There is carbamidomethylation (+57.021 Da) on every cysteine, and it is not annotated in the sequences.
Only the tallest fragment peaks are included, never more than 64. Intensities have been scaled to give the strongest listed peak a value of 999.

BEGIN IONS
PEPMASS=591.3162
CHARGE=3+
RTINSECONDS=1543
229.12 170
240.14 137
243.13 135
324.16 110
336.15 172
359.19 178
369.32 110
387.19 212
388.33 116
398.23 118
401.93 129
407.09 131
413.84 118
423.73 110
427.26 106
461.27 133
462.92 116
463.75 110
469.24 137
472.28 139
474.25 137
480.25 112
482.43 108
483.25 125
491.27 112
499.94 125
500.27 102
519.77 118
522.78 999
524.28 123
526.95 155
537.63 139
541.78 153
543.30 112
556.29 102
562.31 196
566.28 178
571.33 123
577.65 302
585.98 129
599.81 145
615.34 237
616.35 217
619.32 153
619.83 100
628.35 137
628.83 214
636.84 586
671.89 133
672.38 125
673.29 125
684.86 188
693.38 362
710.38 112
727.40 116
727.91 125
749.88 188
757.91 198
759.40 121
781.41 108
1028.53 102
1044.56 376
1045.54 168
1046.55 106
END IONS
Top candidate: TGVELGK[Carbamyl]PTHFTVNTK (probable)
Elemental formula: C78H126N22O25 | Calculated monoisotopic mass: 1770.9264 Da | Intensity explained: 43% | Cleavages seen: 8 of 15
Annotation:
461.27: y4
562.31: y5
423.73: y7++
474.25: y8++
1044.56: y9
522.78: y9++
636.84: y11++
693.38: y12++
757.91: y13++
387.19: b4
500.27: b5
463.75: b9++
599.81: y10-NH3++
684.86: y12-NH3++
240.14: b3-H2O
710.38: b7-H2O
1045.54: b10-H2O
359.19: a4
472.28: a5

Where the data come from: This one is from Ovis aries. Digestion was done with trypsin. The peptides were measured on timsTOF Pro.